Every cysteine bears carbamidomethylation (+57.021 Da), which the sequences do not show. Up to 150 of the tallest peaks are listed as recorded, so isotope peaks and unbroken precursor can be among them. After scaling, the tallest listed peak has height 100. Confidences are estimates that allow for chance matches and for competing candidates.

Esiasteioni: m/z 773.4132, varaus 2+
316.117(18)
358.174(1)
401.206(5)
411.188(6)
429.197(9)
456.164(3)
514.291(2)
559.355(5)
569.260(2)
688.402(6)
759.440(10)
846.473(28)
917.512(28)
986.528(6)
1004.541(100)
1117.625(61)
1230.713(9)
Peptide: EDALLSASAEIASLR (high)
Mods: none | Formula: C65H112N18O25 | Calculated mass: 1544.8046 Da | Intensity explained: 97% | Precursor neutral mass: 1544.812 Da | Order not fixed by the main ion series: E1-A3, I11-R15
Assigned peaks:
559.355	y5
688.402	y6
759.440	y7
846.473	y8
917.512	y9
1004.541	y10
1117.625	y11
1230.713	y12
316.117	b3
429.197	b4
986.528	y10-H2O
411.188	b4-H2O
401.206	a4

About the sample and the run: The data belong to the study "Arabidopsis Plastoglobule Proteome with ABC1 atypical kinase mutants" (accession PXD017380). organism=Arabidopsis thaliana. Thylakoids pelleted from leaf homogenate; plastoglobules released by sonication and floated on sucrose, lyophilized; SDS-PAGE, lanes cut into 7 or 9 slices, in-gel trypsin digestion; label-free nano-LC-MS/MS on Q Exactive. Sample details: strain: Col-0; time: 2.5 weeks growth; medium: soil, 16 hour photoperiod. The protein sample was treated with trypsin for digestion. Acquisition was done on Q Exactive.